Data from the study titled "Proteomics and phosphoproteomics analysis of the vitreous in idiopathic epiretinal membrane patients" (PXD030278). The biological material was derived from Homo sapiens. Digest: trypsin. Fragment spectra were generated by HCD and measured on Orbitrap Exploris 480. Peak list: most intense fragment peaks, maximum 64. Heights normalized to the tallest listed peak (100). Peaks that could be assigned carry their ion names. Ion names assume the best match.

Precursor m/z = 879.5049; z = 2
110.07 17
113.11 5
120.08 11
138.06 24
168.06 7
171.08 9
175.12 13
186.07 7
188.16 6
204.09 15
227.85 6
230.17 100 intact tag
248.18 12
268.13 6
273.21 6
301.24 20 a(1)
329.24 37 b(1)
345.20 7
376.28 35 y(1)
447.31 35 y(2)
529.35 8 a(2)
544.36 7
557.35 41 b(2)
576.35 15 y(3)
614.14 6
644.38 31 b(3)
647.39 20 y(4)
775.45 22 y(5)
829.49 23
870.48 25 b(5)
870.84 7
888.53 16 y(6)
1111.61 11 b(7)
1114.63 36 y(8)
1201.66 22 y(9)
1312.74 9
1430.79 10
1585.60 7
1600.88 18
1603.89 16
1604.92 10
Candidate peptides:
1. (tmt)-VK(succ)SPELQAEAK(tmt) (90%)
Modified residues: a TMT 6/10/11-plex tag on the N-terminus, succinylation on K2 and a TMT 6/10/11-plex tag on K11; Chemical formula: C72[13C]8H134N16[15N]2O25; Bonds covered: 9 of 10; Observed mass: 1756.995 Da; Order taken from the database: P4-E5